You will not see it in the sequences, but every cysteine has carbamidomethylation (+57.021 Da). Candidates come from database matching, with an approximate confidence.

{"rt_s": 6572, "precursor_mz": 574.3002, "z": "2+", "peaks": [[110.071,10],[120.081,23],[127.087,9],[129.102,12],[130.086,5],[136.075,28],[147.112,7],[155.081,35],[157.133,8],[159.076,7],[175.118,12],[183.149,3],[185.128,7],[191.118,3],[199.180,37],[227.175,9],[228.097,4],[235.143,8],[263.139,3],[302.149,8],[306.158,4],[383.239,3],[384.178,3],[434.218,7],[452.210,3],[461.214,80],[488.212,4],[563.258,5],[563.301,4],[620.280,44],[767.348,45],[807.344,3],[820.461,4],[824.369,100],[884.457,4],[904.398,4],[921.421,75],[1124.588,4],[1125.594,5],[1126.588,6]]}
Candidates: {"LLPGFGEQMR": "confident, 99%"}
PTMs: none | Calculated mass: 1146.5856 Da | Matched intensity: 79% | Bonds covered: 8 of 9 | Residues the ladder does not order: none
Peak identities: 120.081 is Imm-F | 127.087 is internal PG-CO | 155.081 is internal PG | 175.118 is y1 | 199.180 is a2 | 227.175 is b2 | 302.149 is internal PGF | 306.158 is y2 | 384.178 is y6++ | 434.218 is y3 | 452.210 is y8-H2O++ | 461.214 is y8++ | 488.212 is internal PGFGE | 563.258 is y4 | 620.280 is y5 | 767.348 is y6 | 807.344 is y7-NH3 | 824.369 is y7 | 904.398 is y8-NH3 | 921.421 is y8

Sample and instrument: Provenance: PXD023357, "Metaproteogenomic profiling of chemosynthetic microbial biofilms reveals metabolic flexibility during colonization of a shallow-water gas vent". Digestion of the proteins employed trypsin.